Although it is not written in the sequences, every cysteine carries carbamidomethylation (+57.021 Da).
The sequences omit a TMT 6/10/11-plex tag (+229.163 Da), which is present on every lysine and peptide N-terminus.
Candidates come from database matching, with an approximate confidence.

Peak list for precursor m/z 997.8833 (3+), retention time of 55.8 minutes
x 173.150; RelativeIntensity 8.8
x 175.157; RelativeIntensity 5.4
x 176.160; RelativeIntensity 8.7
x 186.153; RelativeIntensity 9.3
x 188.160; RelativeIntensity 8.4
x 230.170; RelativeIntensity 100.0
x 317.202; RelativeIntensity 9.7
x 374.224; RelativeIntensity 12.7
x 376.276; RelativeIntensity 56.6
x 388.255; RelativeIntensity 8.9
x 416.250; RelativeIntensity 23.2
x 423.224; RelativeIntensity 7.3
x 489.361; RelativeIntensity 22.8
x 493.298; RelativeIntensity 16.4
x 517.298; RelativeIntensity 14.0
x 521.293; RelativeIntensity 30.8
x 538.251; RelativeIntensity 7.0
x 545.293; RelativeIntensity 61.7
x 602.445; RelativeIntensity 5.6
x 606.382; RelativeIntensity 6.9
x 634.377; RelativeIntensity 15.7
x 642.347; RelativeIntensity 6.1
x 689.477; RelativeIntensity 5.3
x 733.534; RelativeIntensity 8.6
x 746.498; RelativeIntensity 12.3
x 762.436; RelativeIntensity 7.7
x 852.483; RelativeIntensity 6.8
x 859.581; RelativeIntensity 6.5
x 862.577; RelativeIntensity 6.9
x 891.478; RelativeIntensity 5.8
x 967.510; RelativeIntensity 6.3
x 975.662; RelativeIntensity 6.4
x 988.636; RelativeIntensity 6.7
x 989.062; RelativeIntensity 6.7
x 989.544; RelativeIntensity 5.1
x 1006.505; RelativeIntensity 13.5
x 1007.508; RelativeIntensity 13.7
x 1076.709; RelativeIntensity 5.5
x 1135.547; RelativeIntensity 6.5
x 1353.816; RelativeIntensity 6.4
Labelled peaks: 230.170 -> whole tag, 376.276 -> y1, 388.255 -> a1, 416.250 -> b1, 423.224 -> int. PPLD, 517.298 -> a2, 538.251 -> int. PPLDD, 545.293 -> b2, 642.347 -> b3, 733.534 -> y2, 852.483 -> b5, 862.577 -> y3, 967.510 -> b6, 975.662 -> y4, 1076.709 -> y5, 1353.816 -> y7
Match: WEPPLDDGGSEIINYTLEKK, probability 99%
PTMs: only the fixed ones | Monoisotopic mass: 2990.6209 Da | Precursor mass error: +2.4 ppm | Cleavages seen: 11 of 19 | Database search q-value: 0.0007 | Stretches of unproven order: P4-L5, D7-I13, N14-Y15

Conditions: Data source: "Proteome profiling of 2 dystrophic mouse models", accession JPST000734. Sample origin: Mus musculus. The sample: strain: C57BL/6 background; material: tibialis anterior muscle; health: mixed: healthy and Duchenne muscular dystrophy models; multiplexed genotypes: wild type, mdx, mdx52 (3 mice each); fraction: IEF fraction 29. Digestion of the proteins employed trypsin. Instrument used: Q Exactive. Fragmentation used: HCD.